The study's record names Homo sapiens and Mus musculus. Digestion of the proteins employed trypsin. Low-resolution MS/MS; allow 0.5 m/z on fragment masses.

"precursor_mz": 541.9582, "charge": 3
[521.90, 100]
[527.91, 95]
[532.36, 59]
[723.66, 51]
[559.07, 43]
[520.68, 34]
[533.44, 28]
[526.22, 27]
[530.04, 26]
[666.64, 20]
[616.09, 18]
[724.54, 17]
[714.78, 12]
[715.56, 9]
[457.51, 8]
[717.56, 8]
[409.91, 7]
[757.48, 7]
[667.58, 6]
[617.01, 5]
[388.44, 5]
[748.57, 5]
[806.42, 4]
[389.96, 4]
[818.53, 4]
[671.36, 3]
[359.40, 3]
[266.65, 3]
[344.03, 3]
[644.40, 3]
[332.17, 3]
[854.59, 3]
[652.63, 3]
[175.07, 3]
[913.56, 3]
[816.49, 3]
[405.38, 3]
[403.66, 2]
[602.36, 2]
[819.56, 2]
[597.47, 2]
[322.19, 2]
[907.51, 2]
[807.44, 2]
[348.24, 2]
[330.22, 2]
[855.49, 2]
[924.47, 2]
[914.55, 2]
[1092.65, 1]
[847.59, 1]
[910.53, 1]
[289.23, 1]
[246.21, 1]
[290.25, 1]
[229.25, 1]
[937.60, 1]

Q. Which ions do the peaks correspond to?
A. y(1) +R 175.07; y(2) +F 322.19; y(4) +PI 532.36; y(5) +K[+57.0215] 717.56; y(6) +T 818.53; y(6)^2+ 409.91; y(13)^2+ 748.57; b(3) +KQS 344.03; b(8) 806.42; b(8)^2+ 403.66; b(9) +T 907.51; b(10) +K[+57.0215] 1092.65; y(9)-H2O^2+ 521.90; b(8) iso1 807.44; y(6) iso1 819.56

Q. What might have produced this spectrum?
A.
1. KQSGYGGQTK[+57.0215]PIFR 0.90

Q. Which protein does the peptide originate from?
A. Large ribosomal subunit protein eL42 (RPL36A, P83881, Homo sapiens), residues 44 to 57; the same sequence is also encoded elsewhere (other genes: 2).

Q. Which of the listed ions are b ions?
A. b3, b8, b9 and b10.

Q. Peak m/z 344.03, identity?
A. Peak at m/z 344.03, assigned b(3): the first 3 residues (KQS), charge 1+.

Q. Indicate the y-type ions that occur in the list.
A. y1, y2, y4, y5, y6 and y13.